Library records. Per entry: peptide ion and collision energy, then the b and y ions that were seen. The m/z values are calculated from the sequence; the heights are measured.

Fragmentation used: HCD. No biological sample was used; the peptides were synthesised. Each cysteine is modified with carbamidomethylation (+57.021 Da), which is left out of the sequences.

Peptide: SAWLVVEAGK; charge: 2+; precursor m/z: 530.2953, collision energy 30
[147.113, 0.12] "y1"
[159.076, 0.25] "b2"
[204.134, 0.09] "y2"
[275.171, 0.17] "y3"
[345.156, 0.55] "b3"
[404.214, 0.18] "y4"
[451.261, 0.34] "y8²⁺"
[458.240, 0.20] "b4"
[503.282, 0.47] "y5"
[557.308, 0.05] "b5"
[602.351, 1.00] "y6"
[715.435, 0.72] "y7"
[785.419, 0.03] "b7"
[901.514, 0.27] "y8"

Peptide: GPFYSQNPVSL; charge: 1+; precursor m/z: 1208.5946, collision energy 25
[155.081, 0.01] "b2"
[219.134, 0.01] "y2"
[318.202, 0.01] "y3"
[415.255, 0.40] "y4"
[465.213, 0.10] "b4"
[529.298, 0.31] "y5"
[552.245, 0.09] "b5"
[657.357, 0.14] "y6"
[680.304, 0.30] "b6"
[744.389, 0.14] "y7"
[794.347, 1.00] "b7"
[891.400, 0.12] "b8"
[907.452, 0.16] "y8"
[990.468, 0.58] "b9"
[1054.520, 0.03] "y9"
[1077.500, 0.38] "b10"
[1151.573, 0.02] "y10"

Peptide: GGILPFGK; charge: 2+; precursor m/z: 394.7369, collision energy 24
[115.050, 0.03] "b2"
[147.113, 0.05] "y1"
[204.134, 0.06] "y2"
[224.631, 0.02] "y4²⁺"
[228.134, 0.46] "b3"
[281.173, 0.02] "y5²⁺"
[337.715, 0.06] "y6²⁺"
[341.218, 0.08] "b4"
[351.203, 0.05] "y3"
[448.255, 1.00] "y4"
[561.340, 0.74] "y5"
[674.424, 0.09] "y6"

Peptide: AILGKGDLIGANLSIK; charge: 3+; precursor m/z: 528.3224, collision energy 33
[147.113, 0.13] "y1"
[185.128, 0.23] "b2"
[260.197, 0.06] "y2"
[298.213, 0.02] "b3"
[328.192, 0.03] "b7²⁺"
[347.229, 0.13] "y3"
[408.253, 0.02] "y8²⁺"
[460.313, 0.06] "y4"
[483.329, 0.02] "b5"
[574.356, 0.11] "y5"
[614.867, 0.08] "y12²⁺"
[643.377, 0.16] "y13²⁺"
[645.393, 0.10] "y6"
[655.377, 0.17] "b7"
[699.919, 0.33] "y14²⁺"
[702.414, 1.00] "y7"
[768.461, 0.38] "b8"
[815.499, 0.13] "y8"
[928.583, 0.04] "y9"
[1043.609, 0.02] "y10"
[1100.631, 0.09] "y11"

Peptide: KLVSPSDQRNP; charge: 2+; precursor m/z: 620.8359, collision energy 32
[116.071, 0.09] "y1"
[230.114, 0.04] "y2"
[242.186, 0.18] "b2"
[341.255, 0.30] "b3"
[407.196, 0.17] "y7²⁺"
[428.287, 0.23] "b4"
[450.712, 0.09] "y8²⁺"
[506.283, 0.04] "b9²⁺"
[514.273, 0.55] "y4"
[563.304, 0.22] "b10²⁺"
[629.300, 0.03] "y5"
[716.332, 0.12] "y6"
[727.398, 0.18] "b7"
[813.385, 0.88] "y7"
[900.417, 1.00] "y8"
[999.485, 0.76] "y9"
[1112.569, 0.32] "y10"

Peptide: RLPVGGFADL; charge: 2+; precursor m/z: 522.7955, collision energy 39
[132.102, 0.50] "y1"
[247.129, 0.44] "y2"
[262.171, 0.06] "b5²⁺"
[270.192, 0.18] "b2"
[290.682, 0.03] "b6²⁺"
[318.166, 0.02] "y3"
[364.216, 0.01] "b7²⁺"
[367.245, 0.02] "b3"
[399.735, 0.01] "b8²⁺"
[465.234, 0.01] "y4"
[466.314, 0.20] "b4"
[523.335, 0.15] "b5"
[580.357, 1.00] "b6"
[727.425, 0.58] "b7"
[775.398, 0.01] "y8"
[798.462, 0.19] "b8"
[913.489, 0.48] "b9"

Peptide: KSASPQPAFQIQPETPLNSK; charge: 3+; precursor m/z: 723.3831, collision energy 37
[147.113, 0.08] "y1"
[216.134, 0.06] "b2"
[234.145, 0.12] "y2"
[279.666, 0.01] "y5²⁺"
[287.171, 0.03] "b3"
[300.161, 0.12] "b6²⁺"
[348.188, 0.32] "y3"
[348.687, 0.16] "b7²⁺"
[374.203, 0.12] "b4"
[384.206, 0.12] "b8²⁺"
[443.237, 0.13] "y8²⁺"
[457.740, 0.07] "b9²⁺"
[461.272, 0.07] "y4"
[471.256, 0.04] "b5"
[521.769, 0.04] "b10²⁺"
[558.325, 1.00] "y5"
[578.311, 0.02] "b11²⁺"
[599.315, 0.63] "b6"
[642.341, 0.06] "b12²⁺"
[659.372, 0.32] "y6"
[696.367, 0.03] "b7"
[767.405, 0.42] "b8"
[788.415, 0.10] "y7"
[849.446, 0.02] "y15²⁺"
[885.468, 0.77] "y8"
[914.473, 0.22] "b9"
[1013.526, 0.03] "y9"
[1042.532, 0.31] "b10"
[1155.616, 0.07] "b11"
[1283.674, 0.01] "b12"

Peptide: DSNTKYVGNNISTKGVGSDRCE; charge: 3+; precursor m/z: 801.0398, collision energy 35
[148.060, 0.03] "y1"
[203.066, 0.13] "b2"
[308.091, 0.07] "y2"
[317.109, 0.09] "b3"
[418.157, 0.24] "b4"
[433.206, 0.02] "b8²⁺"
[440.185, 0.01] "y8²⁺"
[464.192, 0.32] "y3"
[490.228, 0.03] "b9²⁺"
[504.232, 0.14] "y9²⁺"
[546.252, 0.07] "b5"
[547.249, 0.08] "b10²⁺"
[554.756, 0.05] "y10²⁺"
[579.219, 0.04] "y4"
[598.272, 0.09] "y11²⁺"
[603.791, 0.02] "b11²⁺"
[647.307, 0.01] "b12²⁺"
[654.814, 0.04] "y12²⁺"
[666.251, 0.06] "y5"
[709.315, 0.17] "b6"
[711.836, 0.04] "y13²⁺"
[723.273, 0.52] "y6"
[768.857, 0.03] "y14²⁺"
[790.389, 0.05] "b15²⁺"
[797.368, 0.22] "y15²⁺"
[808.384, 0.12] "b7"
[822.341, 0.20] "y7"
[846.902, 0.15] "y16²⁺"
[865.405, 0.04] "b8"
[879.362, 1.00] "y8"
[928.434, 0.18] "y17²⁺"
[979.448, 0.07] "b9"
[992.481, 0.08] "y18²⁺"
[1007.457, 0.20] "y9"
[1043.005, 0.01] "y19²⁺"
[1093.491, 0.09] "b10"
[1108.505, 0.15] "y10"
[1195.537, 0.35] "y11"
[1206.575, 0.02] "b11"
[1308.621, 0.03] "y12"